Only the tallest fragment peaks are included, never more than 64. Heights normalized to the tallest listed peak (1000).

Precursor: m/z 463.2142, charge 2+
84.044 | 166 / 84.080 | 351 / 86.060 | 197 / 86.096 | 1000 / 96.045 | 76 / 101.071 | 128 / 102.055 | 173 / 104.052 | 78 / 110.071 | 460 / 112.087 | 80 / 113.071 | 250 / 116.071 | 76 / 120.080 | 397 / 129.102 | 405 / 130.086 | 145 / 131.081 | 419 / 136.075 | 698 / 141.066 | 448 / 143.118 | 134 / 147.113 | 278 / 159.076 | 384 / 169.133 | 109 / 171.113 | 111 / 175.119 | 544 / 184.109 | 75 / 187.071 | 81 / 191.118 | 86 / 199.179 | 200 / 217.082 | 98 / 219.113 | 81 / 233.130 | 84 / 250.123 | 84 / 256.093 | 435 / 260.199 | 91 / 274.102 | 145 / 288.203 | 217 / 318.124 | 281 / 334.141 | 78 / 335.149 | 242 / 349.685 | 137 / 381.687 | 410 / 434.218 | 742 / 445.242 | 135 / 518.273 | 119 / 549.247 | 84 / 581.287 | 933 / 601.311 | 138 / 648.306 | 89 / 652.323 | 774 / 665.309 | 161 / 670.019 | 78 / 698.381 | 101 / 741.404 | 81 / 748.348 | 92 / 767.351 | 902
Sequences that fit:
1) GTDAFVC(cam)R | near certain
Chemical formula: C38H60N12O13S
Calculated mass: 924.4124 Da
Error: +1.6 ppm
Matched intensity: 50%
Cleavages seen: 6 of 7
Measured neutral mass: 924.414 Da
Interpreted peaks:
84.044 | 166 [?] / 84.080 | 351 [?] / 86.060 | 197 [?] / 86.096 | 1000 [?] / 96.045 | 76 [?] / 101.071 | 128 [?] / 102.055 | 173 [?] / 104.052 | 78 [?] / 110.071 | 460 [?] / 112.087 | 80 [imm R-NH3] / 113.071 | 250 [?] / 116.071 | 76 [?] / 120.080 | 397 [imm F] / 129.102 | 405 [?] / 130.086 | 145 [?] / 131.081 | 419 [a2] / 136.075 | 698 [?] / 141.066 | 448 [b2-H2O] / 143.118 | 134 [?] / 147.113 | 278 [?] / 159.076 | 384 [b2] / 169.133 | 109 [?] / 171.113 | 111 [?] / 175.119 | 544 [y1] / 184.109 | 75 [?] / 187.071 | 81 [DA internal] / 191.118 | 86 [AF-CO internal] / 199.179 | 200 [?] / 217.082 | 98 [TD internal] / 219.113 | 81 [AF internal] / 233.130 | 84 [?] / 250.123 | 84 [?] / 256.093 | 435 [b3-H2O] / 260.199 | 91 [?] / 274.102 | 145 [b3] / 288.203 | 217 [?] / 318.124 | 281 [y2-NH3] / 334.141 | 78 [DAF internal] / 335.149 | 242 [y2] / 349.685 | 137 [?] / 381.687 | 410 [?] / 434.218 | 742 [y3] / 445.242 | 135 [?] / 518.273 | 119 [?] / 549.247 | 84 [?] / 581.287 | 933 [y4] / 601.311 | 138 [?] / 648.306 | 89 [?] / 652.323 | 774 [y5] / 665.309 | 161 [?] / 670.019 | 78 [?] / 698.381 | 101 [?] / 741.404 | 81 [?] / 748.348 | 92 [?] / 767.351 | 902 [y6]

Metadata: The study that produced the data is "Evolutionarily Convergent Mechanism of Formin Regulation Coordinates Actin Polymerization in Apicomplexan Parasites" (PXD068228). The specimen is from Toxoplasma gondii ME49. Proteolysis was carried out with trypsin. Acquisition was done on Orbitrap Eclipse.